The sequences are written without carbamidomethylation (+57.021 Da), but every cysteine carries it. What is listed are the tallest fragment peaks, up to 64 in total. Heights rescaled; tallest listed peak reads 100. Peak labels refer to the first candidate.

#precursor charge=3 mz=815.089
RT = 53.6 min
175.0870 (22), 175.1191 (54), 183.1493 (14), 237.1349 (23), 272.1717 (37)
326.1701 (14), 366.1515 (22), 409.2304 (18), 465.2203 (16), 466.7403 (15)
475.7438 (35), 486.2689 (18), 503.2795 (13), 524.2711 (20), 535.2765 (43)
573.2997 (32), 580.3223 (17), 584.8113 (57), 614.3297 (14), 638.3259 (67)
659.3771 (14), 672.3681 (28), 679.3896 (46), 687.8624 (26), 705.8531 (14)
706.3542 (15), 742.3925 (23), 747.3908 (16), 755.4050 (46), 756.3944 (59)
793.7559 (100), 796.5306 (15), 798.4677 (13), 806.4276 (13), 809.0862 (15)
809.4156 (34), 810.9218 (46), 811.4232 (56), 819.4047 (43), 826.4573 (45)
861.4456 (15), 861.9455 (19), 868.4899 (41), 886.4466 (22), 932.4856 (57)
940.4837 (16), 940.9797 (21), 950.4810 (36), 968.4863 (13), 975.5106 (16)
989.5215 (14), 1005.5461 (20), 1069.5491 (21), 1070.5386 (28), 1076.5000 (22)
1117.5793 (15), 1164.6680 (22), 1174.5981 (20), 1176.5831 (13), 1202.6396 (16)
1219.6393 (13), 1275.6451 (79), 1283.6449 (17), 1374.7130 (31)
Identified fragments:
793.7559 precursor-64(3+)
1275.6451 b12
638.3259 b12(2+)
756.3944 b14(2+)
932.4856 y8
584.8113 y10(2+)
175.1191 y1
755.4050 y7-64
819.4047 y7
535.2765 y9(2+)
868.4899 y8-64
950.4810 b9
475.7438 b9(2+)
809.4156 precursor-17(3+)
573.2997 y5
1374.7130 b13
672.3681 y6
687.8624 b13(2+)
237.1349 int. VH
886.4466 b16(2+)
1069.5491 y9
524.2711 b10(2+)
1005.5461 y9-64
486.2689 y4
1283.6449 y11
747.3908 y13(2+)
706.3542 y19(3+)
809.0862 precursor-18(3+)
326.1701 int. PID
503.2795 y9-64(2+)
1219.6393 y11-64
Rank 1: GLRDHGVTNPIDVHLM(+15.99)VSPVDR [very strong]
Chemical formula: C104H171N33O33S | Share of listed intensity explained: 61% | Source protein: Ribulose-phosphate 3-epimerase (RPE, D8LBH8) | Protein positions: 102-123 | Taxon: Ectocarpus siliculosus | Precursor neutral mass: 2442.245 Da

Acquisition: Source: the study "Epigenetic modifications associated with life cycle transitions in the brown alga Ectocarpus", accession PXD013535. Sample species: Ectocarpus siliculosus. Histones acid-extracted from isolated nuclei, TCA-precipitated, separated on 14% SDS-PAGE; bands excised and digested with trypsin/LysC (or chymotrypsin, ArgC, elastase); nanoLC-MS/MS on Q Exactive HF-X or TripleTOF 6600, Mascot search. Experimental condition: strain: Ec32; material: histones from isolated nuclei; extract: acid-extracted histones, SDS-PAGE gel band, protease digest. The enzyme used for digestion was trypsin. Fragmentation was carried out by HCD, with Q Exactive HF-X as the instrument.